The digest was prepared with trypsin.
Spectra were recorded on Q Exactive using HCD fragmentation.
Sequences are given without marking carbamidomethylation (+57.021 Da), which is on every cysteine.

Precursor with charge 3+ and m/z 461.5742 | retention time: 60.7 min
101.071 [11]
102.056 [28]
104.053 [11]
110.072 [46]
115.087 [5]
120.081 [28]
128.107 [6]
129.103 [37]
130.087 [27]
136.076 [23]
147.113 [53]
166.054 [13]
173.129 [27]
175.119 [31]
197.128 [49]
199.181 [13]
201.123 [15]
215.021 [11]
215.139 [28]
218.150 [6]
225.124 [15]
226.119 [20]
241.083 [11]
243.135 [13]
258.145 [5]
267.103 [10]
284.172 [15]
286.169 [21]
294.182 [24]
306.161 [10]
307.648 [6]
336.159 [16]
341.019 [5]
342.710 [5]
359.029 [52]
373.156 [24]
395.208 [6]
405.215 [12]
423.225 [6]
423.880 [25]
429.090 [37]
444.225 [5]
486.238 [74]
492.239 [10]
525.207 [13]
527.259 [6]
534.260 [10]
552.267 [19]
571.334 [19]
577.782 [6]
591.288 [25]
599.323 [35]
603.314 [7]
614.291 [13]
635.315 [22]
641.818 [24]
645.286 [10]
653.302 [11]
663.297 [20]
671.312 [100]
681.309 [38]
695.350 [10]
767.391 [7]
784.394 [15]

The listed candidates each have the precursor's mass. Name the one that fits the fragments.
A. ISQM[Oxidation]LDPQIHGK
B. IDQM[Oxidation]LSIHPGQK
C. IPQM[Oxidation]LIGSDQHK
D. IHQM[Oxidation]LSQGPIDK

C, sequence IPQM[Oxidation]LIGSDQHK. For the b and y ions, the match counts are 3 for A, 2 for B, 11 for C and 2 for D.

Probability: 99%
Peak labels: y1 at 147.113 | y2 at 284.172 | y4 at 527.259 | y5 at 614.291 | y5++ at 307.648 | y6 at 671.312 | y6++ at 336.159 | y7 at 784.394 | y11++ at 635.315 | y11+++ at 423.880 | b4 at 486.238 | b5 at 599.323 | y1-H2O at 129.103 | y1-NH3 at 130.087 | y3-NH3 at 395.208 | y6-H2O at 653.302 | y10-H2O++ at 577.782 | y11-CH4SO++ at 603.314 | int. IGS at 258.145 | int. PQM[Oxidation] at 373.156 | Imm-Q at 101.071 | Imm-M at 104.053 | Imm-H at 110.072